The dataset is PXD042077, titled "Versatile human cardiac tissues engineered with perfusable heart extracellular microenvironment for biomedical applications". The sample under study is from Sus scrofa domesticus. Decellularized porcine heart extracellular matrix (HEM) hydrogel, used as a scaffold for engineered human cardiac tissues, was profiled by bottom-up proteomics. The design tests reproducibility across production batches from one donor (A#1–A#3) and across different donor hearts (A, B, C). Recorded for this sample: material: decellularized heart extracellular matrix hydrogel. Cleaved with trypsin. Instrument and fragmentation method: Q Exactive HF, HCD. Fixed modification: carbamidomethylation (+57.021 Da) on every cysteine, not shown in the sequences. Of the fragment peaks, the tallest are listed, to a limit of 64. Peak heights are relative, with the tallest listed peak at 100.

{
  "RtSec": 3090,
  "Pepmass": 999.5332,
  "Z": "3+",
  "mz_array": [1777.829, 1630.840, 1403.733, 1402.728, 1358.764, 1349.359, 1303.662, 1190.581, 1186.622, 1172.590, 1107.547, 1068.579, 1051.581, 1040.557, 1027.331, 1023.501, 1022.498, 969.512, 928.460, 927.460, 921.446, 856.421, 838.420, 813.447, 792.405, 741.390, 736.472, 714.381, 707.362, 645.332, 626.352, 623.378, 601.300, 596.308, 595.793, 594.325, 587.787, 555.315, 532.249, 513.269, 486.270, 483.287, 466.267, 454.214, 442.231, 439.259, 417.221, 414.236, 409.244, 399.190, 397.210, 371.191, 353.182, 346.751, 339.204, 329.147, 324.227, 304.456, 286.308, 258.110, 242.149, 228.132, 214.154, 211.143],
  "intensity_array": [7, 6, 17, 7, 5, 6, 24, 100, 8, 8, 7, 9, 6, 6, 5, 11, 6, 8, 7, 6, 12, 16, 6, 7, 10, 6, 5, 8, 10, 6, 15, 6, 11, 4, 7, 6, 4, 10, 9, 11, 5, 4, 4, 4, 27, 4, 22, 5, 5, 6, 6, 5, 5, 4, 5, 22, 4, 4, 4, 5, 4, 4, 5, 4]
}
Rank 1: AEQLIAPGTPIQFDIVLPATEFLDQNR (confidence 0.99)
Modified residues: none | Theoretical neutral mass: 2995.5655 Da | Observed mass: 2995.578 Da | Residues whose order the peaks leave open: A1-Q3, P7-F13, D14-I15, P18-A19, Q25-R27
Interpreted peaks: 417.221: y3 +QNR, 532.249: y4 +D, 645.332: y5 +L, 792.405: y6 +F, 921.446: y7 +E, 1022.498: y8 +T, 1190.581: y10 +PA, 595.793: y10^2, 1303.662: y11 +L, 1402.728: y12 +V, 1630.840: y14 +DI, 329.147: b3 +AEQ, 442.231: b4 +L, 555.315: b5 +I, 626.352: b6 +A, 414.236: a4, 211.143: int PI, 214.154: int QL-CO, 242.149: int QL, 258.110: int EQ, 339.204: int PIQ, 353.182: int PGTP, 371.191: int EQL, 399.190: int PATE, 466.267: int PGTPI, 486.270: int PIQF, 594.325: int PGTPIQ, 601.300: int PIQFD, 714.381: int PIQFDI